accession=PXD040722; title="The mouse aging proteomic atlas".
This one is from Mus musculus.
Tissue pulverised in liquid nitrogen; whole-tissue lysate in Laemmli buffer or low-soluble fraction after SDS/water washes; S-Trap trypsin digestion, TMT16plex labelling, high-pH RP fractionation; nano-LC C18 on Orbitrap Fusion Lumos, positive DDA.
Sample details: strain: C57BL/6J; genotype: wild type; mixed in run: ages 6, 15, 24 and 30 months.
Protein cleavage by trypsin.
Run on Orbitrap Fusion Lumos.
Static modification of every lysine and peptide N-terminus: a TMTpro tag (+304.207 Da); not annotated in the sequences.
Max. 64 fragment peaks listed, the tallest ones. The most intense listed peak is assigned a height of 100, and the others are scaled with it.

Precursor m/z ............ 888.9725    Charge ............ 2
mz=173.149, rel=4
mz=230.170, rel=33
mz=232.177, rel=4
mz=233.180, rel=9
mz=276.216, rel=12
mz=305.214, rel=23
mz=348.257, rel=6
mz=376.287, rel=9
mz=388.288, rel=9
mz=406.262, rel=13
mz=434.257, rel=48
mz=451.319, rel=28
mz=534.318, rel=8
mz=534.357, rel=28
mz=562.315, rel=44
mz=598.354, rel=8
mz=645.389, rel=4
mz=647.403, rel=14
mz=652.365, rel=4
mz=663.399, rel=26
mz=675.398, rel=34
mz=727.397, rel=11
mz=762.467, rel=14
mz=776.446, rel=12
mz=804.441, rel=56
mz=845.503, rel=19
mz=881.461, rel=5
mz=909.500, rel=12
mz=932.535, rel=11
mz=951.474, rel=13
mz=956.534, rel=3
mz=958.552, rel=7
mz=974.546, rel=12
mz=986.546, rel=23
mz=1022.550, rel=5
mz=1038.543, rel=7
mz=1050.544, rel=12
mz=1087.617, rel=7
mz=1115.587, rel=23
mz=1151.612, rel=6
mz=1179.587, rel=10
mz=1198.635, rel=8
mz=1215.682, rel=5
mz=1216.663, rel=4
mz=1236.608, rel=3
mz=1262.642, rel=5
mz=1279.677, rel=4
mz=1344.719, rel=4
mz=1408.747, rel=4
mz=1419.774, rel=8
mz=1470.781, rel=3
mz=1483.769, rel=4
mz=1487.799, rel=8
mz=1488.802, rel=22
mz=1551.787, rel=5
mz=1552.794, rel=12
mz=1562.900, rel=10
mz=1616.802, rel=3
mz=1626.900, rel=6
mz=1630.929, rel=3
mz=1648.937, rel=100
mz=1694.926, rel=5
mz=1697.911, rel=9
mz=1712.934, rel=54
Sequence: EQLEM[+15.9949]VEM[+15.9949]K, 99%
PTMs: oxidation on M5 and oxidation on M8; Chemical formula: C63[13C]14H131N13[15N]4O25S2; From protein: Periaxin (Prx, O55103); Protein's organism: Mus musculus; Order not fixed by the main ion series: none
Labelled peaks:
mz=173.149, rel=4, ann=?
mz=230.170, rel=33, ann=?
mz=232.177, rel=4, ann=?
mz=233.180, rel=9, ann=?
mz=276.216, rel=12, ann=?
mz=305.214, rel=23, ann=intact tag
mz=348.257, rel=6, ann=?
mz=376.287, rel=9, ann=?
mz=388.288, rel=9, ann=?
mz=406.262, rel=13, ann=a1
mz=434.257, rel=48, ann=b1
mz=451.319, rel=28, ann=y1
mz=534.318, rel=8, ann=a2
mz=534.357, rel=28, ann=y2-CH4SO
mz=562.315, rel=44, ann=b2
mz=598.354, rel=8, ann=y2
mz=645.389, rel=4, ann=?
mz=647.403, rel=14, ann=a3
mz=652.365, rel=4, ann=?
mz=663.399, rel=26, ann=y3-CH4SO
mz=675.398, rel=34, ann=b3
mz=727.397, rel=11, ann=y3
mz=762.467, rel=14, ann=y4-CH4SO
mz=776.446, rel=12, ann=a4
mz=804.441, rel=56, ann=b4
mz=845.503, rel=19, ann=?
mz=881.461, rel=5, ann=?
mz=909.500, rel=12, ann=y5-CH4SO
mz=932.535, rel=11, ann=?
mz=951.474, rel=13, ann=b5
mz=956.534, rel=3, ann=?
mz=958.552, rel=7, ann=?
mz=974.546, rel=12, ann=?
mz=986.546, rel=23, ann=b6-CH4SO
mz=1022.550, rel=5, ann=a6
mz=1038.543, rel=7, ann=y6-CH4SO
mz=1050.544, rel=12, ann=b6
mz=1087.617, rel=7, ann=?
mz=1115.587, rel=23, ann=b7-CH4SO
mz=1151.612, rel=6, ann=?
mz=1179.587, rel=10, ann=b7
mz=1198.635, rel=8, ann=?
mz=1215.682, rel=5, ann=?
mz=1216.663, rel=4, ann=?
mz=1236.608, rel=3, ann=?
mz=1262.642, rel=5, ann=?
mz=1279.677, rel=4, ann=?
mz=1344.719, rel=4, ann=?
mz=1408.747, rel=4, ann=?
mz=1419.774, rel=8, ann=?
mz=1470.781, rel=3, ann=?
mz=1483.769, rel=4, ann=?
mz=1487.799, rel=8, ann=?
mz=1488.802, rel=22, ann=?
mz=1551.787, rel=5, ann=?
mz=1552.794, rel=12, ann=?
mz=1562.900, rel=10, ann=?
mz=1616.802, rel=3, ann=?
mz=1626.900, rel=6, ann=?
mz=1630.929, rel=3, ann=?
mz=1648.937, rel=100, ann=?
mz=1694.926, rel=5, ann=?
mz=1697.911, rel=9, ann=?
mz=1712.934, rel=54, ann=?